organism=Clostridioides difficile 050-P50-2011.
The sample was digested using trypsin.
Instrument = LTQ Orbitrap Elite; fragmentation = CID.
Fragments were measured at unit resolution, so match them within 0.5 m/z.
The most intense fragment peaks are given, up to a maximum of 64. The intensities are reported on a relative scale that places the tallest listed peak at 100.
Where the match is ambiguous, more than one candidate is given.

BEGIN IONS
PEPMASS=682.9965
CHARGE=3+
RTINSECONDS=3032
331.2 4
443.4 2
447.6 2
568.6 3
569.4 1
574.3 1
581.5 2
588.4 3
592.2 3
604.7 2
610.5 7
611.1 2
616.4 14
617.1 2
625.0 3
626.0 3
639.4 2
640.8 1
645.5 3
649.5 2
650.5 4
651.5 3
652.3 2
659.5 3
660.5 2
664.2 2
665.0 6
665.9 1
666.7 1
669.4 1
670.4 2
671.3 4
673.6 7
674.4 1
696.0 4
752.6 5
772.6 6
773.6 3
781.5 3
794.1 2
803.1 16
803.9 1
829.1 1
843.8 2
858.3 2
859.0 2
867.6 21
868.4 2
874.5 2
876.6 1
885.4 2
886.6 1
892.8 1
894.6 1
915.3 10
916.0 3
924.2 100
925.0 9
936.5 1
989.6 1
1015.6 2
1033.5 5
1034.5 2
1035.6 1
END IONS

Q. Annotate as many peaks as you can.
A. 588.4 y10^2+; 616.4 y16^3+; 645.5 y11^2+; 696.0 y12^2+; 752.6 y13^2+; 781.5 y6; 803.1 y14^2+; 867.6 y15^2+; 915.3 y16-18^2+ or y16-17^2+; 924.2 y16^2+

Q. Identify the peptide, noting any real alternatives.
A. TVIETLTNHGSLENM(+15.99)SER (high, 99%)

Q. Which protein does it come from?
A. DNA polymerase III PolC-type (polC, A0A9P3WRU0), residues 1409 to 1426 (shared; other genes: 2).

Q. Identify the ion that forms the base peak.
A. m/z 924.2, ion y16^2+, the last 16 residues (IETLTNHGSLENMSER), charge 2+.